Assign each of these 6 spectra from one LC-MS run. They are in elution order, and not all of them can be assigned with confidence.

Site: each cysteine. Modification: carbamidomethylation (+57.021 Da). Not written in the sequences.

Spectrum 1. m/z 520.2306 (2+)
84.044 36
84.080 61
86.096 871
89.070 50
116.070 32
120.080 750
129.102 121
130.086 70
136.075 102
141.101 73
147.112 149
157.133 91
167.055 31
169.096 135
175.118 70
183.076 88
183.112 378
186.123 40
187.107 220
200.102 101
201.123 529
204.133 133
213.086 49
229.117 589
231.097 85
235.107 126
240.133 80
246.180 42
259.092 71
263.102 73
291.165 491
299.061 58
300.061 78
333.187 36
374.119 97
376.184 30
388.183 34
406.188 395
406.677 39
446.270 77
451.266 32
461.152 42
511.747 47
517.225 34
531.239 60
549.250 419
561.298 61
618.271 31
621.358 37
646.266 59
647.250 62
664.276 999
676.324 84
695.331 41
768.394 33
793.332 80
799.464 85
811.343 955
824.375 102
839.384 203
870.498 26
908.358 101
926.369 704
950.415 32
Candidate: LDFDE[Methyl]DSGK (0.90)
Molecular formula: C44H66N10O19 | Precursor mass error: -3.8 ppm
Peaks accounted for: imm K-NH3 at 84.080 | imm L/I at 86.096 | imm F at 120.080 | y1-H2O at 129.102 | y1-NH3 at 130.086 | y1 at 147.112 | y2-H2O at 186.123 | y2-NH3 at 187.107 | a2 at 201.123 | y2 at 204.133 | b2 at 229.117 | internal-DE[Methyl]-CO at 231.097 | internal-DF-CO at 235.107 | internal-DE[Methyl] at 259.092 | internal-DF at 263.102 | y3 at 291.165 | internal-DE[Methyl]D at 374.119 | b3 at 376.184 | y4-H2O at 388.183 | y4 at 406.188 | internal-DE[Methyl]DS at 461.152 | y5-H2O at 531.239 | y5 at 549.250 | y6-H2O at 646.266 | y6-NH3 at 647.250 | y6 at 664.276 | y7-H2O at 793.332 | y7 at 811.343 | y8-H2O at 908.358 | y8 at 926.369

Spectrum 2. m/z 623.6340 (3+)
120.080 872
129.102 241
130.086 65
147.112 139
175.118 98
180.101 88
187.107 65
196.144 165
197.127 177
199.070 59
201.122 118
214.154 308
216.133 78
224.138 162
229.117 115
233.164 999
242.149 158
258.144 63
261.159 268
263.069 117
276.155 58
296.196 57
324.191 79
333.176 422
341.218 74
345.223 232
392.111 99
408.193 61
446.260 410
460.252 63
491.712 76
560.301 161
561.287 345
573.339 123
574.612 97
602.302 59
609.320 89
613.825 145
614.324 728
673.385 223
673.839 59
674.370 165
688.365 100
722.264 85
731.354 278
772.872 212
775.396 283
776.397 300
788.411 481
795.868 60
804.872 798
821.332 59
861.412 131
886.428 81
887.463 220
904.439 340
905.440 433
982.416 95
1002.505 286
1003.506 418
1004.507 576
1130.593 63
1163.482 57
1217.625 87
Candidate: FLM[Oxidation]DESKDVNIN[Deamidated]IGEK (0.55); else FLM[Oxidation]DESKDVN[Deamidated]INIGEK (0.40)
The peaks do not settle the modification site.
Peaks accounted for, taking the likeliest candidate: imm F at 120.080 | y1-H2O at 129.102 | y1-NH3 at 130.086 | y1 at 147.112 | internal-IN[Deamidated]-CO at 201.122 | internal-SK at 216.133 | internal-IN[Deamidated] at 229.117 | a2 at 233.164 | y2-H2O at 258.144 | b2 at 261.159 | internal-M[Oxidation]D at 263.069 | y2 at 276.155 | y3 at 333.176 | internal-M[Oxidation]DE at 392.111 | b3 at 408.193 | y4 at 446.260 | b8^2 at 491.712 | y5 at 561.287 | y15^3 at 574.612 | p-CH4SO^3 at 602.302 | y11^2 at 609.320 | y12^2 at 673.839 | y6 at 674.370 | y13^2 at 731.354 | y14-CH4SO^2 at 772.872 | y7 at 788.411 | y14-H2O^2 at 795.868 | y14^2 at 804.872 | y15^2 at 861.412 | b8 at 982.416 | y9 at 1002.505 | y10 at 1130.593 | y11 at 1217.625

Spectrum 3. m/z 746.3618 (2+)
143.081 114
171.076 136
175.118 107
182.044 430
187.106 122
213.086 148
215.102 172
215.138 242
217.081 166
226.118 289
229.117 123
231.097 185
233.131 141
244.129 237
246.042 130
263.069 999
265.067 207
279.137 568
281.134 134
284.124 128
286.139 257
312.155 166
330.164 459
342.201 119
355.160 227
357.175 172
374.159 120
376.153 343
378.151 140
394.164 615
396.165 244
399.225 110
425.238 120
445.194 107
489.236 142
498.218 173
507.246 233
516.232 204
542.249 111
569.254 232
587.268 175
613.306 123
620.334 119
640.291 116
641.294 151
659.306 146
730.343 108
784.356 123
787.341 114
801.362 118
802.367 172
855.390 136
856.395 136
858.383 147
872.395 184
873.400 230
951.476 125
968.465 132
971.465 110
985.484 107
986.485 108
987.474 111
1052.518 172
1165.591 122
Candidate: AATEE[Methyl]AAE[Methyl]ALIDM[Oxidation]L (0.85); else AATE[Methyl]EAAE[Methyl]ALIDM[Oxidation]L (0.05)
The peaks do not settle the modification site.
Molecular formula: C63H106N14O25S | Precursor mass error: -5.6 ppm
Peaks accounted for, taking the likeliest candidate: b2 at 143.081 | y2-CH4SO at 215.138 | b3-H2O at 226.118 | b3 at 244.129 | y2 at 279.137 | internal-E[Methyl]AA at 286.139 | y3-CH4SO at 330.164 | internal-LID at 342.201 | b4-H2O at 355.160 | internal-AAE[Methyl]A at 357.175 | y3-H2O at 376.153 | y3 at 394.164 | internal-AE[Methyl]AL at 399.225 | internal-ATEE[Methyl] at 445.194 | y4-H2O at 489.236 | b5-H2O at 498.218 | y4 at 507.246 | b5 at 516.232 | b6-H2O at 569.254 | b6 at 587.268 | y5 at 620.334 | b7-H2O at 640.291 | b8 at 801.362 | b9 at 872.395 | b10 at 985.484 | b10 13C at 986.485

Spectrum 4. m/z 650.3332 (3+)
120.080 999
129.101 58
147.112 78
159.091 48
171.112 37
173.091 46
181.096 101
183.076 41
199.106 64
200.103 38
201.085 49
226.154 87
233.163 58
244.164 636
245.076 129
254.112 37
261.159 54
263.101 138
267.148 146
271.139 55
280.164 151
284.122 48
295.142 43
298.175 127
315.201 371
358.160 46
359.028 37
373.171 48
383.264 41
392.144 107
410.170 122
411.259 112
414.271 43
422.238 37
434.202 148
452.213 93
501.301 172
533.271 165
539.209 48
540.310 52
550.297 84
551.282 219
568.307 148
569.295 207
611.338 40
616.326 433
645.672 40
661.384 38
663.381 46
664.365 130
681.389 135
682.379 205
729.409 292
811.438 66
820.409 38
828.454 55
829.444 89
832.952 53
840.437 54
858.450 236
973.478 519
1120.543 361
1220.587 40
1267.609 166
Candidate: QAAPTVIFFDEIDSVAPK via the M+1 peak (0.85)
Molecular formula: C90H138N20O28
Peaks accounted for: imm F at 120.080 | y1-H2O at 129.101 | y1 at 147.112 | internal-VA at 171.112 | internal-PT-H2O at 181.096 | b2-NH3 at 183.076 | internal-PT at 199.106 | b2 at 200.103 | y2-H2O at 226.154 | internal-IF-CO at 233.163 | y2 at 244.164 | internal-DE at 245.076 | b3-NH3 at 254.112 | internal-IF at 261.159 | internal-FD at 263.101 | internal-FF-CO at 267.148 | b3 at 271.139 | internal-FF at 295.142 | y3-NH3 at 298.175 | y3 at 315.201 | internal-DEI at 358.160 | internal-DSVA at 373.171 | internal-FDE at 392.144 | internal-FFD at 410.170 | internal-PTVI at 411.259 | y4 at 414.271 | b5-NH3 at 452.213 | y5 at 501.301 | internal-FFDE at 539.209 | a6 at 540.310 | b6-H2O at 550.297 | b6-NH3 at 551.282 | b6 at 568.307 | y6 at 616.326 | b7-H2O at 663.381 | b7-NH3 at 664.365 | b7 at 681.389 | y7 at 729.409 | b8-NH3 at 811.438 | b8 at 828.454 | y8-H2O at 840.437 | y8 at 858.450 | y9 at 973.478 | y10 at 1120.543 | y11 at 1267.609

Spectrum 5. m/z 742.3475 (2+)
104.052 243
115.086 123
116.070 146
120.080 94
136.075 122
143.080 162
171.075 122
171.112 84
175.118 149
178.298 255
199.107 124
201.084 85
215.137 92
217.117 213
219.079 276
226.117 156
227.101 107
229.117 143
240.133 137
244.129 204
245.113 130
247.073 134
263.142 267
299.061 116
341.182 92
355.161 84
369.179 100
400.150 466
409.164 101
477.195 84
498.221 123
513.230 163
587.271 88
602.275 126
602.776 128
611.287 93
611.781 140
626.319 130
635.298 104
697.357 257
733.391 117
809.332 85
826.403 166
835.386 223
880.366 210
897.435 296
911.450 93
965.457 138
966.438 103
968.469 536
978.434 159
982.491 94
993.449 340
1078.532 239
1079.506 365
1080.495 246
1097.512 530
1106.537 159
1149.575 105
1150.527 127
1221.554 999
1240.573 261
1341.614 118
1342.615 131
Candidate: AATEEAAEALIEML with a sodium ion in place of a proton (+21.982 Da) (unlocalised) (0.35)
Peaks accounted for: imm M at 104.052 | a2 at 115.086 | b2 at 143.080 | b3-H2O at 226.117 | b3 at 244.129 | y2 at 263.142 | b4-H2O at 355.161 | y8 at 911.450 | y9 at 982.491 | b12 at 1221.554 | y11 at 1240.573 | y12 at 1341.614 | y12 13C at 1342.615

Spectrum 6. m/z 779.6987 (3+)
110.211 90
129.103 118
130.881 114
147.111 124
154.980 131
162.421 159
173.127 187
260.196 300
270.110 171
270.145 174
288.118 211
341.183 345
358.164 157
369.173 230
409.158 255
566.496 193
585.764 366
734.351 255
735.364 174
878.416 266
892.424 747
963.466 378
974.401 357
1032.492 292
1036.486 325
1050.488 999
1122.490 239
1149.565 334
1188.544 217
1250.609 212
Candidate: EGTVEDGSAQITVSASAE[Methyl]SDEIK (0.15); else EGTVEDGSAQITVSASAESDE[Methyl]IK (0.15); else EGTVEDGSAQITVSASAESD[Methyl]EIK (0.05)
The peaks do not settle the modification site.
Peaks accounted for, taking the likeliest candidate: y1-H2O at 129.103 | y1 at 147.111 | y2 at 260.196 | b3-H2O at 270.110 | b3 at 288.118 | b4-H2O at 369.173 | y6 at 734.351 | y8 at 892.424 | y9 at 963.466 | b10 at 974.401 | y10-H2O at 1032.492 | y10 at 1050.488 | y11 at 1149.565 | b12 at 1188.544 | y12 at 1250.609

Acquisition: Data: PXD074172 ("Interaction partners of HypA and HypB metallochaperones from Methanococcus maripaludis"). The sample originates from Methanococcus maripaludis. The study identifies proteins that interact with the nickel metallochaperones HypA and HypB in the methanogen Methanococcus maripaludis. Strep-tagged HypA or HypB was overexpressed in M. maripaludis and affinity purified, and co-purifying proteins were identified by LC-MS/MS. Strep-tagged bait proteins purified on Strep-Tactin resin; bait-containing fractions combined and processed (some as gel bands); LC-MS/MS on Orbitrap Fusion Lumos. Recorded for this sample: material: Strep-Tactin affinity-purified protein complexes. Protein digestion was performed with trypsin. For these measurements the instrument was Orbitrap Fusion Lumos.